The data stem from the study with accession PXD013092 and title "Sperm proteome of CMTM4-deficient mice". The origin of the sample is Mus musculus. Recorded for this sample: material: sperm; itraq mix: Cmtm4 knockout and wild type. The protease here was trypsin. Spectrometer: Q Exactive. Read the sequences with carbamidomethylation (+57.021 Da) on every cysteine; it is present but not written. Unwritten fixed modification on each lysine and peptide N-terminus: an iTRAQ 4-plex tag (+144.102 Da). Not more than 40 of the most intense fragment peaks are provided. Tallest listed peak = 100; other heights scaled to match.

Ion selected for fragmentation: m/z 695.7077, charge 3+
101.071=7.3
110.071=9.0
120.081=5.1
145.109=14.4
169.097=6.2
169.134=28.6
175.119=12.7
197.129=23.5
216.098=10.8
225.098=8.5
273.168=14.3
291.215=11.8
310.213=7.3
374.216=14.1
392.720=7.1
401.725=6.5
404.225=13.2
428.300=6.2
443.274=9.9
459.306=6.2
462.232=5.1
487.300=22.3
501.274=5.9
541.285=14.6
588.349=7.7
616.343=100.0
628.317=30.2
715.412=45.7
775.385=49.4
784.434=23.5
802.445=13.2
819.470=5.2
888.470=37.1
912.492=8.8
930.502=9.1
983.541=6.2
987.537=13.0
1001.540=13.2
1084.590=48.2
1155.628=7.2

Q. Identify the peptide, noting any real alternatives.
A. QTLEVSQAPVIFSHSAAR (near certain)

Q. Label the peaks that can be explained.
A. imm(Q) = 101.071; imm(H) = 110.071; imm(F) = 120.081; tag ion = 145.109; internal AP = 169.097; internal PV-28 = 169.134; y1 = 175.119; internal PV = 197.129; internal SQ = 216.098; internal SH = 225.098; b1 = 273.168; internal PVI = 310.213; b2 = 374.216; y4 = 404.225; a3 = 459.306; b3 = 487.300; y5 = 541.285; a4 = 588.349; b4 = 616.343; y6 = 628.317; b5 = 715.412; y7 = 775.385; b6-18 = 784.434; b6 = 802.445; y8 = 888.470; b7-18 = 912.492; b7 = 930.502; y9 = 987.537; b8 = 1001.540; y10 = 1084.590; y11 = 1155.628

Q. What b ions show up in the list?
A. b1, b2, b3, b4, b5, b6, b7 and b8.

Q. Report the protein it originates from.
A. Dipeptidase 3 (Dpep3, Q9DA79), residues 274 to 291.

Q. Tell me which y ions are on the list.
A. y1, y4, y5, y6, y7, y8, y9, y10 and y11.

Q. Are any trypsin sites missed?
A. No missed cleavages.